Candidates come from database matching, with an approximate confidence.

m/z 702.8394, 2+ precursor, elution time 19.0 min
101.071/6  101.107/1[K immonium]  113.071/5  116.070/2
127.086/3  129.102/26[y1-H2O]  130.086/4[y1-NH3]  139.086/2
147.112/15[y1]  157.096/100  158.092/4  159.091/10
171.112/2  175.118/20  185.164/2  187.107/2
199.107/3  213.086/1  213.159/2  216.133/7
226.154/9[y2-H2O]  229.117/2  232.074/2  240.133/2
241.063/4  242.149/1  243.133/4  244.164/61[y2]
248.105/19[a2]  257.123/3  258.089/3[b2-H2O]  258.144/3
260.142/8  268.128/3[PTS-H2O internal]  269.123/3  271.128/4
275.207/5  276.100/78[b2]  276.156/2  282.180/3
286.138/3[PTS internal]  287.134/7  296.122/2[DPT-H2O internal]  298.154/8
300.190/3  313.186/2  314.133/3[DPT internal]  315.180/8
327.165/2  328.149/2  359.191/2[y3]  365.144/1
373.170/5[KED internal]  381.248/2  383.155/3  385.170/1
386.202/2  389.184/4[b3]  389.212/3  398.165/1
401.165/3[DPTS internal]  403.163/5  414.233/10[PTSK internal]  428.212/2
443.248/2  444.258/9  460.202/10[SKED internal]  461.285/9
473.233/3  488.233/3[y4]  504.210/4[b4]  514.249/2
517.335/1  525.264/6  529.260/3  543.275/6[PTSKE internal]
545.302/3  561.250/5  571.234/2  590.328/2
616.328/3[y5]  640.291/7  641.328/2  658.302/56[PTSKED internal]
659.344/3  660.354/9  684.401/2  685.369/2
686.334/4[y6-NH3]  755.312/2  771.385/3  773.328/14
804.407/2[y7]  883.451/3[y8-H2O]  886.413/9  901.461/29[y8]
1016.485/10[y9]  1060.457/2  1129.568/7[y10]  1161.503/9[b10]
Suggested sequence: (carb)-TMIDPTSKEDPK
Probability correct: 0.99
PTMs: carbamylation on the N-terminus
Elemental formula: C58H97N15O23S
Bond coverage: 9 of 11
Protein match: Beta-parvin (PARVB, Q9HBI1)
Residues: 74-85
Taxon: Homo sapiens
Precursor neutral mass: 1403.664 Da

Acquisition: The sample was prepared from Homo sapiens. Recorded for this sample: clinical group: histologically normal; time: adult; material: platelets; extract: SDS-PAGE gel protein fractionation; method: gel fractionation, LTQ Orbitrap Velos; fraction: 22. Enzyme: trypsin. Fragmentation = HCD.